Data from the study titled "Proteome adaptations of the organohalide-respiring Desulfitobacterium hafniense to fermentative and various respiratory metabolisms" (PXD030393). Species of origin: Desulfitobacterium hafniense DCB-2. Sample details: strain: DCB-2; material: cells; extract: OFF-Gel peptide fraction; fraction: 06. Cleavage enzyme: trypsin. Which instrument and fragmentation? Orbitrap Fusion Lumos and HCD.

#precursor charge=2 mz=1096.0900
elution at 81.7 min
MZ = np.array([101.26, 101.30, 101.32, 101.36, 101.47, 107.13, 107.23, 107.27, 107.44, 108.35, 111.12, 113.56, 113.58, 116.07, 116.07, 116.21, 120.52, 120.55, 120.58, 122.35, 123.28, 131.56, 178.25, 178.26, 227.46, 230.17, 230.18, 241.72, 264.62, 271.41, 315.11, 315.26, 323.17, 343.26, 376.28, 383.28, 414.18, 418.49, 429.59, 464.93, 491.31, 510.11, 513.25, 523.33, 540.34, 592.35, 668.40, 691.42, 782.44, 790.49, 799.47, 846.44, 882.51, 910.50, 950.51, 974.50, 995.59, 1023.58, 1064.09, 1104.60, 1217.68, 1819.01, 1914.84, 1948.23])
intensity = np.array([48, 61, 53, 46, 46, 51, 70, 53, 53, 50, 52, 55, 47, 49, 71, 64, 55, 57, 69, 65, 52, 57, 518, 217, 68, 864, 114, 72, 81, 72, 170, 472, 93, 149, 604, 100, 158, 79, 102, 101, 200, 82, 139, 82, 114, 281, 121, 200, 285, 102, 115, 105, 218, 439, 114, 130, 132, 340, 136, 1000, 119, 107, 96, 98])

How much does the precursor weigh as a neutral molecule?
The m/z less the proton mass (1.00728), all multiplied by 2, is 2190.165 Da.

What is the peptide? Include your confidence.
  [TMT6plex]-IM[Oxidation]NQNQLPGC[Carbamidomethyl]VVTDK[TMT6plex]	0.99

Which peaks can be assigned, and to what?
230.17  cleaved tag
315.11  internal PGC[Carbamidomethyl]
315.26  a_1
343.26  b_1
376.28  y_1
414.18  internal PGC[Carbamidomethyl]V
491.31  y_2
513.25  internal PGC[Carbamidomethyl]VV
540.34  b_3-CH4SO
592.35  y_3
668.40  b_4-CH4SO
691.42  y_4
782.44  b_5-CH4SO
790.49  y_5
846.44  b_5
910.50  b_6-CH4SO
950.51  y_6
974.50  b_6
1023.58  b_7-CH4SO
1064.09  precursor-CH4SO++
1104.60  y_8
1217.68  y_9

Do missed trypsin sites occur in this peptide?
No.

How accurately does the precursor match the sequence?
The deviation from the calculated m/z of 1096.0844 is +5.1 ppm.

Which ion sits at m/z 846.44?
Identity of m/z 846.44: b_5 - the first 5 residues (IMNQN), charge 1+.

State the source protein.
Methylenetetrahydrofolate reductase (Dhaf_0077, B8FY41), residues 237 to 251.